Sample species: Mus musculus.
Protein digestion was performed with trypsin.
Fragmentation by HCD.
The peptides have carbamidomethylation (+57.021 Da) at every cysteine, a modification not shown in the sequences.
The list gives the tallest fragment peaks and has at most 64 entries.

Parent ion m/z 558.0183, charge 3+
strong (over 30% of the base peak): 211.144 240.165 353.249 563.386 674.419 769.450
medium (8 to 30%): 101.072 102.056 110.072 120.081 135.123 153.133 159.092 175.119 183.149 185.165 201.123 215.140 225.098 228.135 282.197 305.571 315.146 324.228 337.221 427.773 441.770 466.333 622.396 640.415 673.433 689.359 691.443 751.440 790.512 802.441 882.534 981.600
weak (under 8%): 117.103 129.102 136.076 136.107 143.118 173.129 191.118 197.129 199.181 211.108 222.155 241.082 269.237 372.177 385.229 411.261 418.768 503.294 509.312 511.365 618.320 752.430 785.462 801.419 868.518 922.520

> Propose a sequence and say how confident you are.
{"K(+6.02)K(+6.02)ELEEIVQPIISK(+6.02)": "firm, 99%"}

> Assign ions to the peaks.
101.072 -> imm Q | 102.056 -> imm E | 135.123 -> b2²⁺ | 136.107 -> y1-NH3 | 153.133 -> y1 | 173.129 -> int(IS-CO) | 183.149 -> int(PI-CO) | 201.123 -> int(IS) | 211.144 -> int(PI) | 222.155 -> y2-H2O | 228.135 -> int(VQ) | 240.165 -> y2 | 269.237 -> b2 | 282.197 -> y5²⁺ | 324.228 -> int(PII) | 337.221 -> y6-H2O²⁺ | 353.249 -> y3 | 372.177 -> int(ELE) | 385.229 -> b6²⁺ | 411.261 -> int(PIIS) | 441.770 -> b7²⁺ | 466.333 -> y4 | 511.365 -> b4 | 563.386 -> y5 | 622.396 -> b5-H2O | 673.433 -> y6-H2O | 674.419 -> y6-NH3 | 691.443 -> y6 | 751.440 -> b6-H2O | 752.430 -> b6-NH3 | 769.450 -> b6 | 790.512 -> y7 | 882.534 -> b7 | 981.600 -> b8